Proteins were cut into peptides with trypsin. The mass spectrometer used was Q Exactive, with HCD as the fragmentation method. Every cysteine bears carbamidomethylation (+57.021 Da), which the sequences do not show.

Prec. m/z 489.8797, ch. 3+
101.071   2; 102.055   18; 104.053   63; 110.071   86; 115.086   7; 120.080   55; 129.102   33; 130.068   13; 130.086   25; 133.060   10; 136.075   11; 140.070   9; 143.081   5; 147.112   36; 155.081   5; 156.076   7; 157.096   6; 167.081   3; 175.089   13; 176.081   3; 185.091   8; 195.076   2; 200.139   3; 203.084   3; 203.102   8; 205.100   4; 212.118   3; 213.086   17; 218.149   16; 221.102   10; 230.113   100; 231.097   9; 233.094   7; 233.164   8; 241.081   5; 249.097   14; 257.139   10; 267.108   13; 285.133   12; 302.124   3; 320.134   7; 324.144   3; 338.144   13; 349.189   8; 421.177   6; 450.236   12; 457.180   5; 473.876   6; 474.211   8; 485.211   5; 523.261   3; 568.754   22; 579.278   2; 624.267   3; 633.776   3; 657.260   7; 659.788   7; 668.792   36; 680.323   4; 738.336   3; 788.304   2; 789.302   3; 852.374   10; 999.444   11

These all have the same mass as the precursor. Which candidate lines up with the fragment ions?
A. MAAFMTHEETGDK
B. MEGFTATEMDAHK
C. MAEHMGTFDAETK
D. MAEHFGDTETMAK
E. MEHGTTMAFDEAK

D = MAEHFGDTETMAK. Number of matched b and y ions: 3 for A, 2 for B, 6 for C, 12 for D and 6 for E.

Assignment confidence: 0.99
Peak annotations:
- y1, 147.11
- y2, 218.15
- y3, 349.19
- y4, 450.24
- y5, 579.28
- y6, 680.32
- y8, 852.37
- y9, 999.44
- y10^2, 568.75
- y12^2, 668.79
- b2, 203.08
- b7, 788.30
- y1-H2O, 129.10
- y1-NH3, 130.09
- y2-H2O, 200.14
- y11-H2O^2, 624.27
- y12-H2O^2, 659.79
- a2, 175.09
- TE-CO internal, 203.10
- TM-CO internal, 205.10
- TE-H2O internal, 213.09
- TE internal, 231.10
- TM internal, 233.09
- EH-H2O internal, 249.10
- HF-CO internal, 257.14
- EH internal, 267.11
- HF internal, 285.13
- AEH-H2O internal, 320.13
- AEH internal, 338.14
- HFGD internal, 457.18
- AEHF internal, 485.21
- imm. E, 102.06
- imm. M, 104.05
- imm. H, 110.07
- imm. F, 120.08